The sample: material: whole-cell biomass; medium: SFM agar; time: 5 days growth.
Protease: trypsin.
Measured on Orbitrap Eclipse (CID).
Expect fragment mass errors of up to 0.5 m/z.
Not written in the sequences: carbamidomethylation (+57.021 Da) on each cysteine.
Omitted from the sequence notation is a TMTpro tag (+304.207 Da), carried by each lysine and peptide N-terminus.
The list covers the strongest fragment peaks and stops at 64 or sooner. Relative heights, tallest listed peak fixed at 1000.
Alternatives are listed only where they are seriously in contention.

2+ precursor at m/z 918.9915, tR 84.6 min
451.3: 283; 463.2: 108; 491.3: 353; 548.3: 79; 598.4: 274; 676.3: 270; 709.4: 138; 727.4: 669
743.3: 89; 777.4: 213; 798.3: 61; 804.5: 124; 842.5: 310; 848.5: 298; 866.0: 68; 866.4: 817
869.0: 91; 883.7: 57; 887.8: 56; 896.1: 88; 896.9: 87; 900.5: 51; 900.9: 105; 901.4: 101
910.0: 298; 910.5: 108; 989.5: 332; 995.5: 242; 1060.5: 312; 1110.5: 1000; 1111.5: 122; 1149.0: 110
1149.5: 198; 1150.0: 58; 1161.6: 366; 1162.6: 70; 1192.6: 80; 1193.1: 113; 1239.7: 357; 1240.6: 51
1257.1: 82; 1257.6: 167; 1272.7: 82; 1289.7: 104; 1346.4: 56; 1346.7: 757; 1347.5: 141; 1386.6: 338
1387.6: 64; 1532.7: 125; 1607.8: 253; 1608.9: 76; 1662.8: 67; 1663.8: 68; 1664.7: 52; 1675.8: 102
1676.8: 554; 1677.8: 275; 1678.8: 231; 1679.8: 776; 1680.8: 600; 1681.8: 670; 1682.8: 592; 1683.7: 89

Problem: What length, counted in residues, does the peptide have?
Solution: It contains 10 residues.

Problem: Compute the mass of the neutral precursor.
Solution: Neutral mass = 2 × (m/z − 1.00728) = 1835.968 Da.

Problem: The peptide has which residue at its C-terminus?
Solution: Residue: lysine (K).

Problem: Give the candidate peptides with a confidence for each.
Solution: WGQTAFDEFK (near certain)

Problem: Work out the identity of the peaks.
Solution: y1 = 451.3, a1 = 463.2, b1 = 491.3, b2 = 548.3, y2 = 598.4, b3 = 676.3, y3-H2O = 709.4, y3 = 727.4, b4 = 777.4, y4 = 842.5, b5 = 848.5, precursor-H2O²⁺ = 910.0, y5 = 989.5, b6 = 995.5, y6 = 1060.5, b7 = 1110.5, b7+i = 1111.5, y7 = 1161.6, y7+i = 1162.6, b8 = 1239.7, b8+i = 1240.6, y8-NH3 = 1272.7, y8 = 1289.7, y9 = 1346.7, y9+i = 1347.5, b9 = 1386.6, b9+i = 1387.6

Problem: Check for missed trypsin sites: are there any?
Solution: No.

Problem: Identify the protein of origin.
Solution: Aconitate hydratase (acnA, A0ABY3WH44), residues 162 to 171 (other genes whose proteins hold it: 1).